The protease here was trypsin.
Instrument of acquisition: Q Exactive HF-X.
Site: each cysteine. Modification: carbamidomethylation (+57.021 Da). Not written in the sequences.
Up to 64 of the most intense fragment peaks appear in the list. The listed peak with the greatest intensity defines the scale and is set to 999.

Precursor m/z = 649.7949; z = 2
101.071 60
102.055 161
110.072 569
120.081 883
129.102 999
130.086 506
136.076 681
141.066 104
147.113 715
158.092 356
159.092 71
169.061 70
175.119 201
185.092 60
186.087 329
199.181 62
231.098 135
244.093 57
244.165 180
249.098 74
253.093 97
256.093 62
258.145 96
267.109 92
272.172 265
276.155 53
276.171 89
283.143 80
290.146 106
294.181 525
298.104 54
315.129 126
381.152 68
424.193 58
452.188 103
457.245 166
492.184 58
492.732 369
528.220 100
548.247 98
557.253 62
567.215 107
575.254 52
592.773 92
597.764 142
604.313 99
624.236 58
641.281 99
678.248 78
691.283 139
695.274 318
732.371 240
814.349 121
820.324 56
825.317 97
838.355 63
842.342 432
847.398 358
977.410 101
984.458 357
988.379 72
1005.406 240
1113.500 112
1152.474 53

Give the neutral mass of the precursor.
Result 1297.575 Da; calc: (m/z − 1.00728) × 2.

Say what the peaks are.
129.102: y1-H2O, 120.081: imm. F, 147.113: y1, 136.076: imm. Y, 110.072: imm. H, 294.181: y2, 130.086: y1-NH3, 842.342: b8, 492.732: y8^2+, 847.398: y7, 984.458: y8, 158.092: a2, 186.087: b2, 695.274: b7, 1005.406: b9, 732.371: y6, 457.245: y3, 102.055: imm. E, 315.129: b3, 814.349: a8, 1113.500: y9, 567.215: b5, 452.188: b4, 977.410: a9, 641.281: prec-NH3^2+, 604.313: y4, 548.247: y9-H2O^2+, 253.093: int. HD, 825.317: b8-NH3, 267.109: int. EH, 592.773: y10^2+, 276.171: y2-H2O, 678.248: b7-NH3, 249.098: int. EH-H2O, 988.379: b9-NH3, 169.061: b2-NH3, 381.152: int. HDGA, 557.253: y9^2+, 424.193: a4, 624.236: b6, 244.093: int. DGA, 298.104: b3-NH3, 1152.474: b10

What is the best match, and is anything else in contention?
NAEHDGAFYFK, almost certain, 99%

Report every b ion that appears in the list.
b2, b3, b4, b5, b6, b7, b8, b9 and b10.

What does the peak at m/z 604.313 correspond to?
The peak at m/z 604.313 is y4: the last 4 residues (FYFK), charge 1+.